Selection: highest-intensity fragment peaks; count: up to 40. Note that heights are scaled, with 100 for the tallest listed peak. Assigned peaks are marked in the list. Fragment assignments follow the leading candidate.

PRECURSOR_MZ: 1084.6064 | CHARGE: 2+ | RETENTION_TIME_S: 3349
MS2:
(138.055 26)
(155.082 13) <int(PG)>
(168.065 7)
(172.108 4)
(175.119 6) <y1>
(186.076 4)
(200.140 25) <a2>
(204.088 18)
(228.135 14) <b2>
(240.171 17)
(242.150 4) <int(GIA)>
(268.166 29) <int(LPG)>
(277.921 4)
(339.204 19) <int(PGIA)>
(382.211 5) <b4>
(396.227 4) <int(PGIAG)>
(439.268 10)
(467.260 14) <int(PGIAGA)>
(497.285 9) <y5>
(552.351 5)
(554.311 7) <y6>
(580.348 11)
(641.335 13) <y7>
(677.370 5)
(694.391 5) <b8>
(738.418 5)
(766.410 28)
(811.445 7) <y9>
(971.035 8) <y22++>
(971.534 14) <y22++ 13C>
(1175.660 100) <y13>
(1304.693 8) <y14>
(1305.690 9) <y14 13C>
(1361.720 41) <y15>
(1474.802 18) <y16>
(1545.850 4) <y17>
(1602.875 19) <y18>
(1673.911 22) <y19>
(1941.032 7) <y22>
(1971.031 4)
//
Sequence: (+57.02)-GLPGIAGALGEPGPLGISGPPGAR
Chance of being right: 55%

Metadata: The sample analysed here came from Mus musculus. Proteolytic enzyme: trypsin. Acquisition: HCD on Q Exactive.